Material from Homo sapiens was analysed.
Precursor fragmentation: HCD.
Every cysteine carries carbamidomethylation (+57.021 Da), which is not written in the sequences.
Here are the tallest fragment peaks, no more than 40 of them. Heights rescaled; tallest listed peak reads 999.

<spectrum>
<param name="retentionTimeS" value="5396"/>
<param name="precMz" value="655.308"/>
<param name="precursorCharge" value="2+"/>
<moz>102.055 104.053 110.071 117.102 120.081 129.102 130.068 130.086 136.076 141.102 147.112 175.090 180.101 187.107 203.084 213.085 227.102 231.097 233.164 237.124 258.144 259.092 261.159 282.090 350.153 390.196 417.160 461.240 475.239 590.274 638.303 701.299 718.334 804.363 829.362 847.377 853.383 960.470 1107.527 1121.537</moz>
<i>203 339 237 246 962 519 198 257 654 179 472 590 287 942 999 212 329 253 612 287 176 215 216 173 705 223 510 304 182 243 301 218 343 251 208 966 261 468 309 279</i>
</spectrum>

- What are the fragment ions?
  y1 +K at 147.11, y3 +NE at 390.20, y5 +EA at 590.27, y6 +Q at 718.33, y7 +E at 847.38, y9 +FI at 1107.53, b2 +MA at 203.08, b3 +F at 350.15, y1-H2O at 129.10, y1-NH3 at 130.09, y2-H2O at 258.14, y7-H2O at 829.36, a2 at 175.09, internal FI-CO at 233.16, internal FI at 261.16, internal AFIE at 461.24, immonium E at 102.06, immonium M at 104.05, immonium F at 120.08

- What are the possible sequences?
  MAFIEQEANEK
Match confidence: 0.99
Alternative assignments: none close

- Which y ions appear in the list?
  y1, y3, y5, y6, y7 and y9.

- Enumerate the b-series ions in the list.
  b2 and b3.